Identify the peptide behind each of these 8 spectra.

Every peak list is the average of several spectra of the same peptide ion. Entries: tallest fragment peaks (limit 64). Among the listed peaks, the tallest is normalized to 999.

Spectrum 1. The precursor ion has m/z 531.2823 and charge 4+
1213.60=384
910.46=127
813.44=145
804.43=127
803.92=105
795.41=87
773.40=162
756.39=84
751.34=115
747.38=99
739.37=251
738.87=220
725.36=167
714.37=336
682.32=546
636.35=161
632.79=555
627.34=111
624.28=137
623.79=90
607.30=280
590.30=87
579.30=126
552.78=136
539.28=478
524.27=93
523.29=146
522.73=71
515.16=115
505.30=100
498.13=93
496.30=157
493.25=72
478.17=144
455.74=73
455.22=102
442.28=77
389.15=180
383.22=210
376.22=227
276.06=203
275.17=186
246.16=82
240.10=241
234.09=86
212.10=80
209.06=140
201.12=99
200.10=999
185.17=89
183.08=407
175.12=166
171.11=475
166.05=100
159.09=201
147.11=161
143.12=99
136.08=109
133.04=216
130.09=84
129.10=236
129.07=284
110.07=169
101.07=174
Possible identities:
1. AQVAQIAGK[Acetyl]PSSEVSMIHAR	confident, 99%
Labelled peaks:
- b2, 200.10
- b2-NH3, 183.08
- y11, 1213.60
- y6, 714.37
- y11^2, 607.30
- y3, 383.22
- immonium Q, 101.07
- immonium H, 110.07
- y1, 175.12
- y4, 496.30
- y7, 813.44
- y15-H2O^2 M+1, 804.43
- y5, 627.34
- y15-H2O^2, 803.92
- immonium K(ac), 143.12
- y14-H2O^2, 747.38
- y14^2, 756.39
- y2, 246.16

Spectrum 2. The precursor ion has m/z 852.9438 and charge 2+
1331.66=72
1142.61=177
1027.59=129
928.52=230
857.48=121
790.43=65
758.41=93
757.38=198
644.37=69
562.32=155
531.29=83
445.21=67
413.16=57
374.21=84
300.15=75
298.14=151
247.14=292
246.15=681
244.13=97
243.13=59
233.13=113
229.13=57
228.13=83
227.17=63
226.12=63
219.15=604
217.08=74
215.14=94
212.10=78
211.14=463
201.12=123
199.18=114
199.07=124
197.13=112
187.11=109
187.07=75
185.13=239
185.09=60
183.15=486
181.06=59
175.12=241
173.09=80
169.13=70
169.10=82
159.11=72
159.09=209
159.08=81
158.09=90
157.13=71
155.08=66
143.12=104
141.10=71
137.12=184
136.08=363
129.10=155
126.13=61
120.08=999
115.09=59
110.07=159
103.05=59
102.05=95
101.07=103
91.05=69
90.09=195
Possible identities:
1. F[Deamidated]VESVDVAVNLGIDAR	confident, 99%
Labelled peaks:
- immonium F, 120.08
- y2, 246.15
- y1, 175.12
- y9, 928.52
- y11, 1142.61
- y10, 1027.59
- y8, 857.48
- immonium E, 102.05
- y7, 758.41
- y1-NH3, 158.09
- y5, 531.29
- int(IDA), 300.15
- y6, 644.37
- y2-NH3, 229.13

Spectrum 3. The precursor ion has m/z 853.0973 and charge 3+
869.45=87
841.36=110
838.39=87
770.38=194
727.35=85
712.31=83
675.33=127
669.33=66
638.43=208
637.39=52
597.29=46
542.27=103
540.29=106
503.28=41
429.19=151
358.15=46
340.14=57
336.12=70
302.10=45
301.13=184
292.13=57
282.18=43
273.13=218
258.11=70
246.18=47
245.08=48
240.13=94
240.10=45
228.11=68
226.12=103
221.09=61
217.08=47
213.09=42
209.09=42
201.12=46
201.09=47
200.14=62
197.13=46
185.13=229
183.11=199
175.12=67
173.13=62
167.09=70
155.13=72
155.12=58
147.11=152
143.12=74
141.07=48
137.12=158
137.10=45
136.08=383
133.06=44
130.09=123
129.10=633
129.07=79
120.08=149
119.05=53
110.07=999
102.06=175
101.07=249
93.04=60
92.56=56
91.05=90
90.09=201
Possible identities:
1. HYGALQGLNK[Label:13C(6)15N(2)]AETAEKYGDEQVK	fairly confident, 90%
Labelled peaks:
- immonium H, 110.07
- y1-H2O, 129.10
- immonium Y, 136.08
- immonium Q, 101.07
- a2, 273.13
- b2, 301.13
- immonium E, 102.06
- y1, 147.11
- b4, 429.19
- y6, 675.33
- y1-NH3, 130.09
- b5, 542.27
- y7, 838.39
- b7, 727.35
- int(YGD), 336.12
- int(YGA), 292.13
- b3-H2O, 340.14
- y2, 246.18
- b3, 358.15
- int(GDE), 302.10
- y4, 503.28

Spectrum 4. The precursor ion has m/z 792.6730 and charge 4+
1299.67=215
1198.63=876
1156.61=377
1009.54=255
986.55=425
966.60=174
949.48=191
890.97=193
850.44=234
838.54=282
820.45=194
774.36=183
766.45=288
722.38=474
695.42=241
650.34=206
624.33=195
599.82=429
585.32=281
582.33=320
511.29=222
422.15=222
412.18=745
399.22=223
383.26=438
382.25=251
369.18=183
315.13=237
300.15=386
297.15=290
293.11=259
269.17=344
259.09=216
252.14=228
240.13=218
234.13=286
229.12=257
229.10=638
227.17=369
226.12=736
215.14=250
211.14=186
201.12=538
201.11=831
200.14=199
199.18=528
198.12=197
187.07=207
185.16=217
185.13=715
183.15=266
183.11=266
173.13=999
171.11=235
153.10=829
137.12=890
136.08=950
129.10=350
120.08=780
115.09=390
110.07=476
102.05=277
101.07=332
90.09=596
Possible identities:
1. VGTYEELIPQADLVINLTPDK[Label:13C(6)15N(2)]QHSDVVR[Label:13C(6)15N(4)]	fairly confident, 90%
Labelled peaks:
- immonium Y, 136.08
- y10, 1198.63
- int(PQAD), 412.18
- y1, 185.13
- immonium H, 110.07
- y6, 722.38
- y3, 383.26
- y10^2, 599.82
- y8, 986.55
- int(ADL), 300.15
- a2, 129.10
- immonium Q, 101.07
- int(PQA), 297.15
- y5, 585.32
- immonium E, 102.05
- int(QAD), 315.13
- y7, 850.44
- int(ADLV), 399.22
- int(YEE), 422.15
- b3-H2O, 240.13
- y11, 1299.67
- y11^2, 650.34
- int(PQADLV), 624.33
- y14^2, 820.45
- b7-H2O, 774.36

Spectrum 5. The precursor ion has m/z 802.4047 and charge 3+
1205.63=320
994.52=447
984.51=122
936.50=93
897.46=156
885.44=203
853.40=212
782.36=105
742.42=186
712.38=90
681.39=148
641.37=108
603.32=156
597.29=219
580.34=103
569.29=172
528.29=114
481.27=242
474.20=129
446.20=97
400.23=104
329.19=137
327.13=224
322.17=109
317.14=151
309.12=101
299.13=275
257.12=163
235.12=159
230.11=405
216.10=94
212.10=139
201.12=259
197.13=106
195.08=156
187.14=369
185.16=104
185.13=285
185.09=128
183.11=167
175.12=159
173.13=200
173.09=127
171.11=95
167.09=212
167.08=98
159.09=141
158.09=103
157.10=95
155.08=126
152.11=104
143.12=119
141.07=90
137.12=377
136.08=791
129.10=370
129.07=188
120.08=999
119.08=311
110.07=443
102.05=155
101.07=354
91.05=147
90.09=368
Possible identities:
1. TQSLFANAFGYPATH[Carbamidomethyl]TIQAPGR	fairly confident, 90%
Labelled peaks:
- immonium F, 120.08
- immonium Y, 136.08
- immonium H, 110.07
- b2, 230.11
- immonium Q, 101.07
- y11, 1205.63
- b3-H2O, 299.13
- y7, 742.42
- int(ANA), 257.12
- y1, 175.12
- y11^2, 603.32
- b3, 317.14
- b2-H2O, 212.10
- y3, 329.19
- y5, 528.29
- y6, 641.37
- y4, 400.23
- y1-NH3, 158.09
- y8, 936.50

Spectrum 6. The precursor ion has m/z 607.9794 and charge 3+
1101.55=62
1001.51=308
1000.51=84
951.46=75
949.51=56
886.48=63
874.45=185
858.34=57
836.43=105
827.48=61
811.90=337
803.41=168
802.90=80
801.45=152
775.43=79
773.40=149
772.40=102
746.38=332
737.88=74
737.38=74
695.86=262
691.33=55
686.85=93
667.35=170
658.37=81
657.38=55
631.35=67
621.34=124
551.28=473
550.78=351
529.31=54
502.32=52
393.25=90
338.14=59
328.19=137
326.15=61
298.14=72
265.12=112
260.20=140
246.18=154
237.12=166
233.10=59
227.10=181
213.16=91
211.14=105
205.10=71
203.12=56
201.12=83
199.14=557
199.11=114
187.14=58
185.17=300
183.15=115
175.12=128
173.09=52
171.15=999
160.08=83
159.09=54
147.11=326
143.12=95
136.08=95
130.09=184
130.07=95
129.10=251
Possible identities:
1. VVMTGPSK[Propionamide]DNTPMFVK	confident, 99%
Labelled peaks:
- a2, 171.15
- b2, 199.14
- b10^2 M+1, 551.28
- b10^2, 550.78
- y1, 147.11
- y1-H2O, 129.10
- y1-NH3, 130.09
- y2, 246.18
- y5, 621.34
- y7, 836.43
- y3, 393.25
- y8, 951.46
- y13-H2O^2, 737.88

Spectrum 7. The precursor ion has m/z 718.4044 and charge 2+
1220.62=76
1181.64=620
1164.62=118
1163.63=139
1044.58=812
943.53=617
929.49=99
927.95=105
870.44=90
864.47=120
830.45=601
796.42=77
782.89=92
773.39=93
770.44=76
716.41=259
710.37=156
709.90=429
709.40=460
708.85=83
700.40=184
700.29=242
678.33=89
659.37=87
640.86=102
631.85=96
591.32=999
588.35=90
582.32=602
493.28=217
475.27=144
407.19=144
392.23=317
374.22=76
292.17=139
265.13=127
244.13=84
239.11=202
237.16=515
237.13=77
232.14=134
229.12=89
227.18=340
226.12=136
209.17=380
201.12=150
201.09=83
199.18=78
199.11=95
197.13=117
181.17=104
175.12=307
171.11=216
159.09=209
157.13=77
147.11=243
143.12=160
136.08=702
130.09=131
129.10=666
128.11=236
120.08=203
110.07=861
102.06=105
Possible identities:
1. [Acetyl]-LVHTLNGSGLAVGR	confident, 99%
Labelled peaks:
- y12^2, 591.32
- immonium H, 110.07
- y11, 1044.58
- y12, 1181.64
- y10, 943.53
- y12-H2O^2, 582.32
- y9, 830.45
- b2-H2O, 237.16
- prec-H2O^2, 709.40
- prec-NH3^2, 709.90
- a2, 227.18
- b3, 392.23
- y1, 175.12
- y8, 716.41
- a1, 128.11
- b4, 493.28
- int(GL), 171.11
- int(HT), 239.11
- int(GL-CO), 143.12
- b4-H2O, 475.27
- y12-H2O, 1163.63
- y2, 232.14
- b8, 864.47
- y12-NH3, 1164.62
- y13^2, 640.86
- y13-H2O^2, 631.85
- b5-H2O, 588.35
- int(VH), 237.13
- b3-H2O, 374.22

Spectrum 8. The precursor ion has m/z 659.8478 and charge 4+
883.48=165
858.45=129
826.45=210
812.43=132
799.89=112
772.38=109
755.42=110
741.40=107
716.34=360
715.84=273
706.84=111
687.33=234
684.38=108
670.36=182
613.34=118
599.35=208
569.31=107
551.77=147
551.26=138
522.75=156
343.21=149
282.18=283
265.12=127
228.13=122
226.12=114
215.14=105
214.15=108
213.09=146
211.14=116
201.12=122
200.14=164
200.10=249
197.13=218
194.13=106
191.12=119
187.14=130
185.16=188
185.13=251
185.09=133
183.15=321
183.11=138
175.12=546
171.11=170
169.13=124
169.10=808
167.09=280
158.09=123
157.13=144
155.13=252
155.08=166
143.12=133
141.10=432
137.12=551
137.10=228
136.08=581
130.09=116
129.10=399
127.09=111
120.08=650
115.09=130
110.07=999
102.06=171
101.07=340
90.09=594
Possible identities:
1. YELHHHVQIT[Carbamidomethyl]DPAIVAAATLSHR	fairly confident, 90%
Labelled peaks:
- immonium H, 110.07
- immonium Y, 136.08
- y1, 175.12
- b11^2 M+1, 716.34
- immonium Q, 101.07
- int(PAI), 282.18
- b11^2, 715.84
- y8, 826.45
- immonium E, 102.06
- b8^2, 522.75
- a2, 265.12
- y1-NH3, 158.09
- y5, 613.34
- b13^2, 799.89
- b11-H2O^2, 706.84
- y7, 755.42
- y6, 684.38

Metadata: Sample: Escherichia coli. The method of fragmentation was HCD.